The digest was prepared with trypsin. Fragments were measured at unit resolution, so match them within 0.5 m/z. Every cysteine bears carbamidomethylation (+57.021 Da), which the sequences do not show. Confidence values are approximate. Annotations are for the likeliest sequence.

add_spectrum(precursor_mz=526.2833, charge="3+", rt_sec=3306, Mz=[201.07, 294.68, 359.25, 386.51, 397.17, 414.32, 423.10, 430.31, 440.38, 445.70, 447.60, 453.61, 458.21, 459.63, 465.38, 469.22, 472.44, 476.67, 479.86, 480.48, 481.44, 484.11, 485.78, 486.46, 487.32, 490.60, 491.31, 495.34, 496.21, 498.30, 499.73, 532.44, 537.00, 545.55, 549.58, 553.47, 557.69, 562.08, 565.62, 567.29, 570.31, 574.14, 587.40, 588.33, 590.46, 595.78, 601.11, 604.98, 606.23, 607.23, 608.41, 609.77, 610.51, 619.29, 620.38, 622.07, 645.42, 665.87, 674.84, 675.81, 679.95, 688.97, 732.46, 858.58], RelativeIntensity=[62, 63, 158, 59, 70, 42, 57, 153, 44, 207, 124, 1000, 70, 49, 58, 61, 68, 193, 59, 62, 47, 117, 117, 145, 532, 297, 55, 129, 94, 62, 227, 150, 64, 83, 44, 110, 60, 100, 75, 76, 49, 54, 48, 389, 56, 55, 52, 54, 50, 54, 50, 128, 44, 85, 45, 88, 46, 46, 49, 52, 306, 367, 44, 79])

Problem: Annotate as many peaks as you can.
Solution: 359.25 y3 +SPR | 430.31 y4 +A | 487.32 y5 +G | 588.33 y6 +T | 479.86 y10^2+ | 604.98 y12^2+ +YS | 688.97 y14^2+ +PA | 201.07 b2 +LS | 532.44 b5 +PAY | 619.29 b6 +S | 495.34 b10^2+ | 609.77 b13^2+ +TGA | 570.31 y6-H2O | 679.95 y14-H2O^2+ | 486.46 b10-H2O^2+ | 620.38 b6 isotope

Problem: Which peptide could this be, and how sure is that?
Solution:
1) LSPAYSLGSLTGASPR: 0.99

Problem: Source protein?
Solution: Pleckstrin homology-like domain family B member 1 (Phldb1, Q6PDH0, Mus musculus), residues 540 to 555 (not unique: other genes encoding it, 1).

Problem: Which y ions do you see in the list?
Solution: y3, y4, y5, y6, y10, y12 and y14.

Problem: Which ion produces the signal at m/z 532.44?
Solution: m/z 532.44 corresponds to b5, i.e. the first 5 residues (LSPAY), charge 1+.